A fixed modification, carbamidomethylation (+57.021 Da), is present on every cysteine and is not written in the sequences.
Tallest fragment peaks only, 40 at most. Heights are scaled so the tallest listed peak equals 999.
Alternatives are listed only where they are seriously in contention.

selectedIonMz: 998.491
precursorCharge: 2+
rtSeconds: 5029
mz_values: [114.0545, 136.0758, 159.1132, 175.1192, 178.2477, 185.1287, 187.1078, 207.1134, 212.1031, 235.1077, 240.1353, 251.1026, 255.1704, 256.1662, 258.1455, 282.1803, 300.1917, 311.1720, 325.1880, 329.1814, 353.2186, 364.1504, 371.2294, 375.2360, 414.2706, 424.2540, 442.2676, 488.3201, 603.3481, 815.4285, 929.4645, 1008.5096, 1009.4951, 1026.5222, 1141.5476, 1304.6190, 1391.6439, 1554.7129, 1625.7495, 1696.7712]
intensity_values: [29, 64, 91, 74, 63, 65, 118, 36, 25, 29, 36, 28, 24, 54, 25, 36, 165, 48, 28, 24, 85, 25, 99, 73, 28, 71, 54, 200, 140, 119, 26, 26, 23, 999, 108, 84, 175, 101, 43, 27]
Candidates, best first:
1) SVLAAYSYDPNPDDISIR | 35%
2) SVLAAYSYDPNPDDISLR | 30%
3) SVLAAYSYDPNPDDLSIR | 30%
These differ only by I and L, which have the same mass.
Identified fragments (first sequence): 175.1192: y1+ +R | 375.2360: y3+ +SI | 488.3201: y4+ +I | 603.3481: y5+ +D | 815.4285: y7+ +PD | 929.4645: y8+ +N | 1026.5222: y9+ +P | 1141.5476: y10+ +D | 1304.6190: y11+ +Y | 1391.6439: y12+ +S | 1554.7129: y13+ +Y | 1625.7495: y14+ +A | 1696.7712: y15+ +A | 187.1078: b2+ +SV | 300.1917: b3+ +L | 371.2294: b4+ +A | 442.2676: b5+ +A | 1008.5096: y9-H2O+ | 1009.4951: y9-NH3+ | 282.1803: b3-H2O+ | 353.2186: b4-H2O+ | 424.2540: b5-H2O+ | 159.1132: a2+ | 414.2706: a5+ | 185.1287: int LA | 207.1134: int AY-CO | 212.1031: int PN | 235.1077: int AY | 251.1026: int YS | 256.1662: int LAA | 136.0758: immonium Y

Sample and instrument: Sample species: Moorella thermoacetica ATCC 39073. Sample conditions: strain: ATCC 39073. The proteins had been digested by trypsin. How were the spectra acquired? On Orbitrap Fusion Lumos, using HCD.